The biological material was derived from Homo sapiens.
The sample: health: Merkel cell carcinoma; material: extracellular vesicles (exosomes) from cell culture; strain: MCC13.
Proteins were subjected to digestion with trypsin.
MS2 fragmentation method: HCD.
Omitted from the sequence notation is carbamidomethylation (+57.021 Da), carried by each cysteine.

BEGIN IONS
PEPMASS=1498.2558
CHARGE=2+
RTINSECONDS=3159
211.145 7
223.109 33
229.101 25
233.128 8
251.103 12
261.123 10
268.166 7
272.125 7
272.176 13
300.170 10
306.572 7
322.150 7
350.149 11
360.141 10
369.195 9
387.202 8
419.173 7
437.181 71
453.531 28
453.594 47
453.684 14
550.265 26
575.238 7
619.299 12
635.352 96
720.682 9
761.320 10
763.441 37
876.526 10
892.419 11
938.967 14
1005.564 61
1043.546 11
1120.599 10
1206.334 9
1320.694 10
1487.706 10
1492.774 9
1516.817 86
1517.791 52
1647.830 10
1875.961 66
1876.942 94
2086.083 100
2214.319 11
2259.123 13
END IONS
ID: SYWLSTTAPLPMMPVAEDEIKPYISR
Est. probability: 99%
Other possibilities: none found
Mods: none
Molecular formula: C137H211N31O40S2
Mass error: +3.3 ppm
Explained intensity: 69%
Bonds covered: 13 of 25
Protein: Collagen alpha-2(IV) chain (COL4A2, P08572)
Location: 1564-1589
Species: Homo sapiens
Order not shown by the fragments: S1-Y2, S5-A8, P9-L10, P11-M12, P14-V15, A16-E17, P22-R26
Peak identities: {"y5": 635.352, "y6": 763.441, "y7": 876.526, "y8": 1005.564, "y9": 1120.599, "y11": 1320.694, "y13": 1516.817, "y14": 1647.830, "y16": 1875.961, "y18": 2086.083, "y18^2": 1043.546, "b2": 251.103, "b3": 437.181, "b4": 550.265, "b3-H2O": 419.173, "b5-H2O": 619.299, "b8-H2O": 892.419, "a2": 223.109, "int. PL": 211.145, "int. PM": 229.101, "int. PY-CO": 233.128, "int. PY": 261.123, "int. PVA": 268.166, "int. WL-CO": 272.176, "int. WL": 300.170, "int. YW": 350.149, "int. PMM": 360.141, "int. WLS-H2O": 369.195, "int. WLS": 387.202}